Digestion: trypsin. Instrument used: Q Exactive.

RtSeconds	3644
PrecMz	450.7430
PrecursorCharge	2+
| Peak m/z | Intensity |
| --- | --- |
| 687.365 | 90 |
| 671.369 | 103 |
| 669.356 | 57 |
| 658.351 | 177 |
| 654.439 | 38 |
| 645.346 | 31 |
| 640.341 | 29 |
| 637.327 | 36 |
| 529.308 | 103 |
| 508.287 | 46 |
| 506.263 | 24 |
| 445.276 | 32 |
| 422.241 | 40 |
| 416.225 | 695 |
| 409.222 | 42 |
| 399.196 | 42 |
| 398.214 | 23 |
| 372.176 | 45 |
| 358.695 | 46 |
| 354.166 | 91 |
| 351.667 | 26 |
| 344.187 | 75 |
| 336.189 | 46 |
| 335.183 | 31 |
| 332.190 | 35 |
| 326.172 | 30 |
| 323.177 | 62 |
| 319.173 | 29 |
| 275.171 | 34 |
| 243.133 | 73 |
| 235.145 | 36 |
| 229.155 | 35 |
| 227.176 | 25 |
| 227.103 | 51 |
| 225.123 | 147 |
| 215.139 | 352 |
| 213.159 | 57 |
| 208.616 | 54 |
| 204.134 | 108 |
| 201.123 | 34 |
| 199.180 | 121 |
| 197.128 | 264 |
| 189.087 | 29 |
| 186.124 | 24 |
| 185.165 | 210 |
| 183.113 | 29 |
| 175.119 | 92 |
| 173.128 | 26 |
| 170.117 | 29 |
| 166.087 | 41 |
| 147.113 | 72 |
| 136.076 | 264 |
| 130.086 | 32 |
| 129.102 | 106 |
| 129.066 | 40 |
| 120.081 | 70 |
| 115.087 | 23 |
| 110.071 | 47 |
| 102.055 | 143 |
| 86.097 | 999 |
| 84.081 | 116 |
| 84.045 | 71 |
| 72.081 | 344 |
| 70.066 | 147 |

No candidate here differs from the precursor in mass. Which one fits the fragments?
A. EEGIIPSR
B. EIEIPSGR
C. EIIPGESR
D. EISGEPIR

B.

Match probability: 99%
Assigned peaks: 70.066 (Imm-P), 84.045 (Imm-E-18), 86.097 (Imm-L/I), 102.055 (a1), 175.119 (y1), 208.616 (y4(2+)), 215.139 (a2), 225.123 (b2-18), 243.133 (b2), 319.173 (y3), 354.166 (b3-18), 372.176 (b3), 398.214 (y4-18), 399.196 (y4-17), 416.225 (y4), 529.308 (y5), 640.341 (y6-18), 658.351 (y6)